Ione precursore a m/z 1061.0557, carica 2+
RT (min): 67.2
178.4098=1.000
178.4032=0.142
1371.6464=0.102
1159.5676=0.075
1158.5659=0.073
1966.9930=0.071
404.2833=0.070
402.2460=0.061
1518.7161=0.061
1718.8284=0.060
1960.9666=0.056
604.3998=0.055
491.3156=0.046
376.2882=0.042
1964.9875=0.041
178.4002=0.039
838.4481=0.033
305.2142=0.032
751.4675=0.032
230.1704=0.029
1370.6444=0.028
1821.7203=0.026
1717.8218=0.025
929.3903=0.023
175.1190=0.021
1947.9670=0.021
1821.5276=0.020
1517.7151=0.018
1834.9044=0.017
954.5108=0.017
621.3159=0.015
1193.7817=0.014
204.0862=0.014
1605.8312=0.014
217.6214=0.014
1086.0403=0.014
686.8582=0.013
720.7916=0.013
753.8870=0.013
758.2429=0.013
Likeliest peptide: [TMTpro]-VSIFPDSGHFNVDNIR - high, 90%
Modifications: a TMTpro tag on the N-terminus; Precursor mass error: -0.3 ppm; Intensity explained: 23%; Cleavages seen: 7 of 15; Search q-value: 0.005; Protein match: T-complex protein 1 subunit theta (CCT8, P50990); Location: 188-203; Organism: Homo sapiens; Peptide ends: one end was not made by the enzyme; Residues whose order the peaks leave open: P5-D6, S7-D13, N14-I15
Assigned peaks:
* 175.1190 = y1
* 402.2460 = y3
* 1158.5659 = y10
* 1370.6444 = y12
* 1517.7151 = y13
* 1717.8218 = y15
* 404.2833 = b1
* 491.3156 = b2
* 604.3998 = b3
* 751.4675 = b4
* 376.2882 = a1
* 305.2142 = cleaved tag
* 1159.5676 = y10+i

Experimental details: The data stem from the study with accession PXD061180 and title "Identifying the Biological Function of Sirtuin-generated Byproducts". Sampled organism(s): Homo sapiens. Experimental condition: strain: HCT116; material: cell lysate; extract: soluble fraction after 48-58 °C heat gradient; multiplexed treatments: water control, O-acetyl-ADP-ribose, ADP-ribose, nicotinamide, NAD, AMP (1 mM each). Proteins were digested with trypsin. Fragmentation: HCD; instrument: Orbitrap Fusion Lumos.